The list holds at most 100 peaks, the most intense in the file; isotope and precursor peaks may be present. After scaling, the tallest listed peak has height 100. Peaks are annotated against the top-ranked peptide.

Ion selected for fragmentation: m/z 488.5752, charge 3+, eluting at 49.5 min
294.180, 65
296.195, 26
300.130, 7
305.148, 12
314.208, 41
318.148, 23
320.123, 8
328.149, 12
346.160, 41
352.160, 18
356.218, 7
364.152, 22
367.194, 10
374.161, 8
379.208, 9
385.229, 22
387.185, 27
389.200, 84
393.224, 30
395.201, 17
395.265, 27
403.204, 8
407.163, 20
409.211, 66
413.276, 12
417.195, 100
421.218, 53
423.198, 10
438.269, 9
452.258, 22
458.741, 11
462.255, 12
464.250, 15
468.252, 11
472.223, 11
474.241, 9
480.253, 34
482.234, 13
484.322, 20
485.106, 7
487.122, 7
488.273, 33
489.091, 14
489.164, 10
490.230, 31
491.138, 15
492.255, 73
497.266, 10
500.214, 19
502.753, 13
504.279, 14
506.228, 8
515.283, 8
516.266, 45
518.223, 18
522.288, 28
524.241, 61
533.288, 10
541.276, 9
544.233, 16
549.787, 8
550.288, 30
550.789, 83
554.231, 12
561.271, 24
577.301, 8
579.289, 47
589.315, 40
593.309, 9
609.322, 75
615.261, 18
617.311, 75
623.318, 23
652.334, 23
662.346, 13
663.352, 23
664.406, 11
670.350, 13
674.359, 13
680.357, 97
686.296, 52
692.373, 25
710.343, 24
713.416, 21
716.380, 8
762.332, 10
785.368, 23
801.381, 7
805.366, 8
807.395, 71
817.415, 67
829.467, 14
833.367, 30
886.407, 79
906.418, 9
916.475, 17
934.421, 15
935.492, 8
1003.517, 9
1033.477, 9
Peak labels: y_2 at 294.18 | y_3 at 409.21 | y_4 at 522.29 | y_5 at 609.32 | y_6 at 680.36 | y_7 at 817.42 | y_8 at 916.48 | y_8^2+ at 458.74 | y_9 at 1003.52 | y_10^2+ at 550.79 | b_3 at 364.15 | y_4-H2O at 504.28 | y_6-H2O at 662.35 | internal ASLD at 387.19 | internal SVHA at 395.20 | internal PSVH at 421.22 | internal PSVHA at 492.26 | internal PSVHAS at 579.29
Shortlist:
  DFTPSVHASLDKF [almost certain, 99%]
Chemical formula: C67H98N16O21
Theoretical neutral mass: 1462.7092 Da
Precursor mass error: -3.7 ppm
Share of listed intensity explained: 31%
Cleavages seen: 9 of 12

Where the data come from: Sample species: Camelus dromedarius. Recorded for this sample: run type: fraction series; material: supraoptic nucleus; setting: winter; extract: aqueous 2,5-dihydroxybenzoic acid extract, C18 HPLC fraction. Peptides analyzed as is, no protease digest. The data come from impact HD.